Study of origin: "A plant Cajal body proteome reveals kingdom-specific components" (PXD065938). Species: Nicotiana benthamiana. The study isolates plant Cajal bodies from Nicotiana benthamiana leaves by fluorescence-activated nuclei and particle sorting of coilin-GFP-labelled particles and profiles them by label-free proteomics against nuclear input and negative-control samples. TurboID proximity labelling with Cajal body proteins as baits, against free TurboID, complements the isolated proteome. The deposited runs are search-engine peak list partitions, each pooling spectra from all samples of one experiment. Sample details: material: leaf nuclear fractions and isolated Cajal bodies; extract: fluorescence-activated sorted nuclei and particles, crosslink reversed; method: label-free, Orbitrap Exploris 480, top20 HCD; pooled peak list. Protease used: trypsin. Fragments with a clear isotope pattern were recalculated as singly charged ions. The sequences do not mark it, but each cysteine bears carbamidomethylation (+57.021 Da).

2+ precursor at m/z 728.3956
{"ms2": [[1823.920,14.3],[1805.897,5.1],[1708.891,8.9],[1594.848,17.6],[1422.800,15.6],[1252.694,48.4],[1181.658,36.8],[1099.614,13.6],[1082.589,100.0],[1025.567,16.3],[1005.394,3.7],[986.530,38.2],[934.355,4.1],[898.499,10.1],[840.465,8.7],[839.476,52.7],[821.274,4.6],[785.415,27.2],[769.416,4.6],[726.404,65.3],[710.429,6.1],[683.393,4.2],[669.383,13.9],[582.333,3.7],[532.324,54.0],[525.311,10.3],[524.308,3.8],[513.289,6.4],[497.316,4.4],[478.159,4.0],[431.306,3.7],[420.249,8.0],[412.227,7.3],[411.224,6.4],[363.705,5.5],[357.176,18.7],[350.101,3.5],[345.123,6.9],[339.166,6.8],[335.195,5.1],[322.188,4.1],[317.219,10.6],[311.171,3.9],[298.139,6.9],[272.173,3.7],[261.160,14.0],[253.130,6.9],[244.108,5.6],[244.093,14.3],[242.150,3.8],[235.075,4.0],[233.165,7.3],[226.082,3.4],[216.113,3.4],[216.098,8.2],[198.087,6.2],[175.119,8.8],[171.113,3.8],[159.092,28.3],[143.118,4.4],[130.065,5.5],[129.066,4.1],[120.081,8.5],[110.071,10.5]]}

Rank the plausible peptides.
1. ENLIFPEEVLPR (confidence 99%)

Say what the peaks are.
m/z 175.119: y1 +R
m/z 272.173: y2 +P
m/z 986.530: y8
m/z 1099.614: y9 +I
m/z 244.093: b2 +EN
m/z 357.176: b3 +L
m/z 1082.589: y9-NH3
m/z 226.082: b2-H2O
m/z 339.166: b3-H2O
m/z 216.098: a2
m/z 120.081: immonium F

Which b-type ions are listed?
b2 and b3.

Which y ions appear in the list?
y1, y2, y8 and y9.

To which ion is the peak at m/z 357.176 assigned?
The identity of the m/z 357.176 peak is b3: the first 3 residues (ENL), charge 1+.